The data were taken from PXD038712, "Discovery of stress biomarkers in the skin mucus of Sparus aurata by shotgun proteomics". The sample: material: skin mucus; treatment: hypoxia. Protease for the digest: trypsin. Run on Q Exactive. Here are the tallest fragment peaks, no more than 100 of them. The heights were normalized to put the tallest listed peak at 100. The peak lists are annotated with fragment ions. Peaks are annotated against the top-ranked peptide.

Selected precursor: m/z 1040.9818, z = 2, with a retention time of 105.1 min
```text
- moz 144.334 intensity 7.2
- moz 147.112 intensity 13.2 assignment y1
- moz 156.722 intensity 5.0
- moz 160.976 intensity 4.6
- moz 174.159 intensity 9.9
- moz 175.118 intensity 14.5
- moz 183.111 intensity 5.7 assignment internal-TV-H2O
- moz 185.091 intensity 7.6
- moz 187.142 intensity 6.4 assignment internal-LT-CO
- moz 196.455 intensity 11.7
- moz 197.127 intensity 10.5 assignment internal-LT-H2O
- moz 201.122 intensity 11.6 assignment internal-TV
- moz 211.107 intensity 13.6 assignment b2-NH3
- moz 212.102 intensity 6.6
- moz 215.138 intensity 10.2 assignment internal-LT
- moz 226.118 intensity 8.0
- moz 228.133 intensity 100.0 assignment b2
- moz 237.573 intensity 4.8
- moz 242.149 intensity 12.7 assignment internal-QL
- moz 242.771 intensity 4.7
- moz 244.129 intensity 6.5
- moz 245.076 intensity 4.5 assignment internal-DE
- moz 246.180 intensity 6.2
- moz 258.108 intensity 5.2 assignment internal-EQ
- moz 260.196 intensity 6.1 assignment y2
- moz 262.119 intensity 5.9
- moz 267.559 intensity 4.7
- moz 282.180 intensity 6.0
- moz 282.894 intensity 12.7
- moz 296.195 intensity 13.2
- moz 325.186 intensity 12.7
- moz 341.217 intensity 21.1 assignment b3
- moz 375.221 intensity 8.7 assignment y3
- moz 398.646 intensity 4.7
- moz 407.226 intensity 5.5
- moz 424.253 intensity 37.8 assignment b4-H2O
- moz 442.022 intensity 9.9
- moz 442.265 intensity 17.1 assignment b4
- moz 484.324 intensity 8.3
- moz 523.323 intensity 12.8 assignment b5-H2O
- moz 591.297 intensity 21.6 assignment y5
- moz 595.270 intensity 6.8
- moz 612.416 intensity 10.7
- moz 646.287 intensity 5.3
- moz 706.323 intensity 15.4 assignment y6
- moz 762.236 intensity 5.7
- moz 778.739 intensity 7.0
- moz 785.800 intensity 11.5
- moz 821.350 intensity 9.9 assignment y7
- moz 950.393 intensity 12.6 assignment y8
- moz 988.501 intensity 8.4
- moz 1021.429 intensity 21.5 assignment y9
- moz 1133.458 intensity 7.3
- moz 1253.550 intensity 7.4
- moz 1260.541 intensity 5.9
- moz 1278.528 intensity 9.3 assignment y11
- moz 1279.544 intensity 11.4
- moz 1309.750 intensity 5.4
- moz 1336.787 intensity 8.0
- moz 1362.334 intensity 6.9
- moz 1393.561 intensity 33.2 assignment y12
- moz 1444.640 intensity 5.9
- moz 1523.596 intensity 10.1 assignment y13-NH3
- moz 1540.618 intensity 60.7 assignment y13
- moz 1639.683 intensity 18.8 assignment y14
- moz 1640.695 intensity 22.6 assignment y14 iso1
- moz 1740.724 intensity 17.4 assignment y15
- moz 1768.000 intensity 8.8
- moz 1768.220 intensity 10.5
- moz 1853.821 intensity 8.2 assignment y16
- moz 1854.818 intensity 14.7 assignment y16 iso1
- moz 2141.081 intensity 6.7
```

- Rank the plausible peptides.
  VQLTVFDEQAEDDSEDLK, probability 99%

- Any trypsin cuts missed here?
  The peptide contains none.

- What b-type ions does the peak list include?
  b2, b3 and b4.